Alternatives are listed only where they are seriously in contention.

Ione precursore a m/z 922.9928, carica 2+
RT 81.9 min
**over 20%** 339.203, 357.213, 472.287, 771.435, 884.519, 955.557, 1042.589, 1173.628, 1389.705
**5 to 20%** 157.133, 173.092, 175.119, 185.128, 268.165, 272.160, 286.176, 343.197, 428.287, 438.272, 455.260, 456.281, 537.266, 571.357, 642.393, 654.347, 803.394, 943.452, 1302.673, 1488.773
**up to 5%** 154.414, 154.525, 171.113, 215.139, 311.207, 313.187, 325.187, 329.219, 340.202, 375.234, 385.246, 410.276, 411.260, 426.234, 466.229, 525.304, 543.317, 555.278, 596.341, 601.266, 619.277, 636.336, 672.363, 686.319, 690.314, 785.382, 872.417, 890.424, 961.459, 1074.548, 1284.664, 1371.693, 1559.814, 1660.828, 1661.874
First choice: ALTAVSEMSAIEAVPSIR - high, 99%
Formula: C79H137N21O27S
Precursor mass error: -0.2 ppm
Intensity explained: 89%
Backbone bonds with an ion: 15 of 17
Organism: Paracoccus denitrificans
Order not fixed by the main ion series: A1-L2, S16-I17
Peak assignments: [(175.119, "y(1)"), (375.234, "y(3)"), (472.287, "y(4)"), (571.357, "y(5)"), (642.393, "y(6)"), (771.435, "y(7)"), (884.519, "y(8)"), (955.557, "y(9)"), (1042.589, "y(10)"), (1173.628, "y(11)"), (1302.673, "y(12)"), (1389.705, "y(13)"), (1488.773, "y(14)"), (1559.814, "y(15)"), (185.128, "b(2)"), (286.176, "b(3)"), (357.213, "b(4)"), (456.281, "b(5)"), (543.317, "b(6)"), (803.394, "b(8)"), (890.424, "b(9)"), (961.459, "b(10)"), (1074.548, "b(11)"), (455.260, "y(4)-17"), (1284.664, "y(12)-18"), (1371.693, "y(13)-18"), (268.165, "b(3)-18"), (339.203, "b(4)-18"), (438.272, "b(5)-18"), (525.304, "b(6)-18"), (654.347, "b(7)-18"), (785.382, "b(8)-18"), (872.417, "b(9)-18"), (943.452, "b(10)-18"), (157.133, "a(2)"), (329.219, "a(4)"), (428.287, "a(5)"), (171.113, "internal AV"), (173.092, "internal TA"), (215.139, "internal LT"), (272.160, "internal TAV"), (385.246, "internal LTAV")]

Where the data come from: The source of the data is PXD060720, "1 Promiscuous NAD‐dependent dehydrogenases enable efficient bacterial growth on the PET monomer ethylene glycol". Derived from Paracoccus denitrificans SD1. Digestion protease: trypsin. The measurements used Orbitrap Exploris 480 as the mass spectrometer and HCD for fragmentation.